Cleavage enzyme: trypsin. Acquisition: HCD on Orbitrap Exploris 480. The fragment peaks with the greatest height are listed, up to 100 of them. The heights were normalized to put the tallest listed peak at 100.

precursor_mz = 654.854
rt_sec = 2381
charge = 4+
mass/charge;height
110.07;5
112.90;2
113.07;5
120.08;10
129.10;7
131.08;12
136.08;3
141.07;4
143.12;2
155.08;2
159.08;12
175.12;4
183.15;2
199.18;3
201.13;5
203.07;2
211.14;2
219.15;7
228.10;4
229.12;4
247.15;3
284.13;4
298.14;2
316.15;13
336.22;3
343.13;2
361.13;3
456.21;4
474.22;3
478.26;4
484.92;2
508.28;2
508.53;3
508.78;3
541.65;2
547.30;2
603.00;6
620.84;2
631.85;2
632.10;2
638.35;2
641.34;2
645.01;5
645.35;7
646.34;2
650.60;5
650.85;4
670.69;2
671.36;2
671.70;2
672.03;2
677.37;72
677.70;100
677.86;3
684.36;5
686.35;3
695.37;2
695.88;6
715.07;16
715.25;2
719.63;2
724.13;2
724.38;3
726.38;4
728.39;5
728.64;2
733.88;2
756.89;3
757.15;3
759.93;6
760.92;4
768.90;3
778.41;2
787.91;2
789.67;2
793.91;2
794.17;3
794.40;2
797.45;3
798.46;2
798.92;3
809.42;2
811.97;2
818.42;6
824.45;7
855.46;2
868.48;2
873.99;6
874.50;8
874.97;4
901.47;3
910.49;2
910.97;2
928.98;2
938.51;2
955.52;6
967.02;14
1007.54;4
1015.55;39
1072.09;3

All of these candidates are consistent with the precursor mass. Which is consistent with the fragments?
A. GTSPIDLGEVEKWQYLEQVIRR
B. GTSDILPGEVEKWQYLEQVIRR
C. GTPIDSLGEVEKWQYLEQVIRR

Candidate B: GTSDILPGEVEKWQYLEQVIRR.

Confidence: high
Interpreted peaks: y1 +R (175.12) | y5 2+ (336.22) | y10 2+ (695.88) | y11 2+ +K (759.93) | y12 2+ +E (824.45) | y13 2+ +V (873.99) | y14 2+ +E (938.51) | y15 2+ +G (967.02) | y15 3+ (645.01) | y16 2+ +P (1015.55) | y16 3+ (677.37) | y17 2+ +L (1072.09) | y17 3+ (715.07) | b2 +GT (159.08) | b4 +SD (361.13) | b5 +I (474.22) | b7 +LP (684.36) | b2-H2O (141.07) | b3-H2O (228.10) | b4-H2O (343.13) | b5-H2O (456.21) | a2 (131.08) | p-NH3 4+ (650.60) | internal-PG (155.08) | internal-LP-CO (183.15) | internal-DI-CO (201.13) | internal-SD (203.07) | internal-LP (211.14) | internal-DI (229.12) | internal-PGE (284.13) | internal-SDI-H2O (298.14) | internal-SDI (316.15) | imm(Y) (136.08) | y15 3+ isotope (645.35) | p-NH3 4+ isotope (650.85) | y16 3+ isotope (677.70)